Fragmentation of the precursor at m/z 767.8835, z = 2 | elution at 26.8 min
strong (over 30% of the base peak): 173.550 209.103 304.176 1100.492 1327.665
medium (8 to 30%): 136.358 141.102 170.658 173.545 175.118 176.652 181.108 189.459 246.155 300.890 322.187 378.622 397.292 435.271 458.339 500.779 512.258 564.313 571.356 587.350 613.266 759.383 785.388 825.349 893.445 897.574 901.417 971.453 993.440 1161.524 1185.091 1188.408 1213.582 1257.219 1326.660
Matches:
#1 HALLEADVSSHAER (99%)
Molecular formula: C64H103N21O23 | Error: -0.7 ppm | Matched intensity: 50% | Bonds covered: 7 of 13 | Residues whose order the peaks leave open: H1-A2, A6-D7, V8-S10, H11-E13
Explained peaks: y1 (175.118), a2 (181.108), b2 (209.103), b3-H2O (304.176), b3 (322.187), b4 (435.271), y4 (512.258), b5 (564.313), y7 (785.388), y9 (971.453), y10 (1100.492), y11 (1213.582), y12 (1326.660), y12+i (1327.665)

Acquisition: The proteins were cleaved with trypsin. Acquisition was done on Orbitrap Fusion.